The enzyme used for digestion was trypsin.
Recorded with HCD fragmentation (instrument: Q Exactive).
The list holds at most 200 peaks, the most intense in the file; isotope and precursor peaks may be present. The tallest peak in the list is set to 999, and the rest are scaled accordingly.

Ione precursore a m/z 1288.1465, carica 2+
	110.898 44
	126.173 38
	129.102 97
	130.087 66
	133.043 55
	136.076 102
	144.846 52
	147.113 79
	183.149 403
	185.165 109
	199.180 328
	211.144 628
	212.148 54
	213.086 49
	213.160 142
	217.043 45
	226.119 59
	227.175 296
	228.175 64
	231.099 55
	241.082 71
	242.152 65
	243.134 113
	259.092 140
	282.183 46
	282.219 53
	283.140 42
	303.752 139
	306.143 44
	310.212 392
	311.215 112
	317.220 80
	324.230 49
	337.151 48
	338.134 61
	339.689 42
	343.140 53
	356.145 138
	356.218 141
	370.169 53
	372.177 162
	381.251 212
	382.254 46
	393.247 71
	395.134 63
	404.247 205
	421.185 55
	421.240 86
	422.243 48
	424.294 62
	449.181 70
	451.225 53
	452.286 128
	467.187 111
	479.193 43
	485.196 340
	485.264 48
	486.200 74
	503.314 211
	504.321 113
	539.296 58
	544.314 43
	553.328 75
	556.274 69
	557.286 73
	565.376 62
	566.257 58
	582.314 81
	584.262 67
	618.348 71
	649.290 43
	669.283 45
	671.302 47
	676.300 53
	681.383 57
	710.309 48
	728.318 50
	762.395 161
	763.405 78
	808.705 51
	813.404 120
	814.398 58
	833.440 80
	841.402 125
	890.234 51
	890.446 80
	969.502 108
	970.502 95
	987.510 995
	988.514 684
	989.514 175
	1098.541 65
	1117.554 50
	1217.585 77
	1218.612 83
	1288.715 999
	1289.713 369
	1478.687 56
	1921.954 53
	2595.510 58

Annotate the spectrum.
y1: 147.113
y3: 317.220
y4: 404.247
y5: 503.314
y6: 618.348
y8: 762.395
y9: 833.440
y10: 890.446
y11: 987.510
y13: 1217.585
b2: 227.175
b3: 356.218
b4: 485.264
b5: 582.314
y1-H2O: 129.102
y1-NH3: 130.087
y11-H2O: 969.502
y12-H2O: 1098.541
a2: 199.180
int(PGA): 226.119
int(VAA): 242.152
int(PGAG): 283.140
int(AAY): 306.143
int(PLV): 310.212
int(EEP-H2O): 338.134
int(EEP): 356.145
int(LEE): 372.177
int(PLVA): 381.251
int(PLVAA): 452.286
int(PGAGSD): 485.196
imm(C(cam)): 133.043
imm(Y): 136.076
int(PLV) M+1: 311.215
int(PLVA) M+1: 382.254
int(PGAGSD) M+1: 486.200
y5 M+1: 504.321
y8 M+1: 763.405
y11-H2O M+1: 970.502
y11 M+1: 988.514
y11 M+2: 989.514

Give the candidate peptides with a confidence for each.
LLEEPLVAAYC(+57.02)VTEPGAGSDVSGIK (99%)

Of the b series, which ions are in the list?
b2, b3, b4 and b5.

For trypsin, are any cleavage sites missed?
It has none.

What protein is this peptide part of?
Medium-chain specific acyl-CoA dehydrogenase, mitochondrial (Mcad, Q9VSA3), residues 145 to 169.